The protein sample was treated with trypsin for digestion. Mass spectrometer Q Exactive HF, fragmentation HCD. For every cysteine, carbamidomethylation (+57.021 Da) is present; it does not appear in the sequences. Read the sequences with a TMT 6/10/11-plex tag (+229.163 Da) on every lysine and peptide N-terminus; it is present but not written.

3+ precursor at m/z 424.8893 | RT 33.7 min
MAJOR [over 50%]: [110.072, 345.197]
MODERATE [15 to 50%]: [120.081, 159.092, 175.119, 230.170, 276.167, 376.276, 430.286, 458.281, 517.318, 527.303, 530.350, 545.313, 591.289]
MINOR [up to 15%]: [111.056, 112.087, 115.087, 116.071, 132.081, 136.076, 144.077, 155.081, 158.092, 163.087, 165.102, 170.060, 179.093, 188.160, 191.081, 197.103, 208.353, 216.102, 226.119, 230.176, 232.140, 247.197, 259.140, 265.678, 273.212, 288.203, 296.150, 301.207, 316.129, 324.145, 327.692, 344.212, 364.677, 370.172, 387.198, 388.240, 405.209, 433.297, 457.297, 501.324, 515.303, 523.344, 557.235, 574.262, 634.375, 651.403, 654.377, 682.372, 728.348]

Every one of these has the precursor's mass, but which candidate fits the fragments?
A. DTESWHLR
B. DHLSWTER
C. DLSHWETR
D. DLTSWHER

The answer is DLSHWETR, option C. The b and y ions that match come to 3 for A, 6 for B, 11 for C and 3 for D.

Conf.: confident
Peaks accounted for:
110.072	H immonium
345.197	b1
159.092	W immonium
276.167	y2
545.313	b3
230.170	cleaved tag
458.281	b2
591.289	y4
175.119	y1
517.318	a3
527.303	b3-H2O
430.286	a2
405.209	y3
158.092	y1-NH3
259.140	y2-NH3
387.198	y3-H2O
112.087	R-NH3 immonium
654.377	a4
682.372	b4
316.129	WE internal
296.150	y4^2
574.262	y4-NH3
364.677	y5^2
728.348	y5
324.145	HW internal